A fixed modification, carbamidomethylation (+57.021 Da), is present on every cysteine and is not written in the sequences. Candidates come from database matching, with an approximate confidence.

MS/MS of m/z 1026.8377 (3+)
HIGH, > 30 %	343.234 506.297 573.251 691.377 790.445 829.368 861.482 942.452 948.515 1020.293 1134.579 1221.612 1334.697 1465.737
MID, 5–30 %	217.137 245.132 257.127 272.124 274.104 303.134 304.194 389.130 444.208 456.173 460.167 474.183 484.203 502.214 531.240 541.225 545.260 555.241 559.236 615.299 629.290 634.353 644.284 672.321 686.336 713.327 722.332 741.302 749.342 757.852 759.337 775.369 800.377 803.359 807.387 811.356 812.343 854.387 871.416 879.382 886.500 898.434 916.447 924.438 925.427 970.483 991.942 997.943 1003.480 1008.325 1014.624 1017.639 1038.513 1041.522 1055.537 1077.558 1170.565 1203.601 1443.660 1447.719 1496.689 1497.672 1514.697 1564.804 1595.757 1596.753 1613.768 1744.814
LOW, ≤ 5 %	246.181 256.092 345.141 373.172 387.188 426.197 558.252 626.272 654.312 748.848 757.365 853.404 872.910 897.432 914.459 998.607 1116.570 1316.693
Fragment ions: 246.181 is y(2)+; 343.234 is y(3)+; 506.297 is y(4)+; 634.353 is y(5)+; 691.377 is y(6)+; 790.445 is y(7)+; 861.482 is y(8)+; 948.515 is y(9)+; 1077.558 is y(10)+; 1134.579 is y(11)+; 1221.612 is y(12)+; 1334.697 is y(13)+; 1465.737 is y(14)+; 1564.804 is y(15)+; 272.124 is b(3)+; 474.183 is b(5)+; 573.251 is b(6)+; 644.284 is b(7)+; 829.368 is b(9)+; 942.452 is b(10)+; 1055.537 is b(11)+; 1170.565 is b(12)+; 1443.660 is b(15)+; 1514.697 is b(16)+; 1613.768 is b(17)+; 1744.814 is b(18)+; 1116.570 is y(11)-H2O+; 1203.601 is y(12)-H2O+; 1316.693 is y(13)-H2O+; 1447.719 is y(14)-H2O+; 1003.480 is y(20)-H2O++; 456.173 is b(5)-H2O+; 555.241 is b(6)-H2O+; 626.272 is b(7)-H2O+; 741.302 is b(8)-NH3+; 811.356 is b(9)-H2O+; 812.343 is b(9)-NH3+; 924.438 is b(10)-H2O+; 925.427 is b(10)-NH3+; 1038.513 is b(11)-NH3+; 1496.689 is b(16)-H2O+; 1497.672 is b(16)-NH3+; 1595.757 is b(17)-H2O+; 545.260 is a(6)+; 914.459 is a(10)+; 217.137 is internal ML-CO; 245.132 is internal ML; 256.092 is internal ASD-H2O; 274.104 is internal ASD; 345.141 is internal GTDA; 373.172 is internal ASDV; 387.188 is internal LDGT; 389.130 is internal DGTD; 1596.753 is b(17)-H2O+ iso1
Peptide matches:
- AEASDVANAILDGTDAVMLSGESAVGQYPVK	99%
Elemental formula: C131H212N34O49S
Calculated mass: 3077.4863 Da
Error: +1.6 ppm
Explained intensity: 75%
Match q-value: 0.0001
Protein match: Pyruvate kinase 1 (pyk1, Q55863)
Measured neutral mass: 3077.491 Da

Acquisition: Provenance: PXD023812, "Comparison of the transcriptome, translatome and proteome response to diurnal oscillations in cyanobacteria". The sample was taken from Synechocystis sp. PCC 6803 substr. GT-I. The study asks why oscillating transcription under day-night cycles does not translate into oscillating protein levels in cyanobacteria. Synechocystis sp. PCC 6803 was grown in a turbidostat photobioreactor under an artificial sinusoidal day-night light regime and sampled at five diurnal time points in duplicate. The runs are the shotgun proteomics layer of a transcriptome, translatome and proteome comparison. Sample details: strain: PCC 6803 substrain GT-I; material: cells; medium: BG-11; setting: turbidostat photobioreactor, artificial day-night light regime, 7% CO2. The peptides come from proteins digested with trypsin. Mass spectrometer: Q Exactive HF. Fragmentation method: HCD.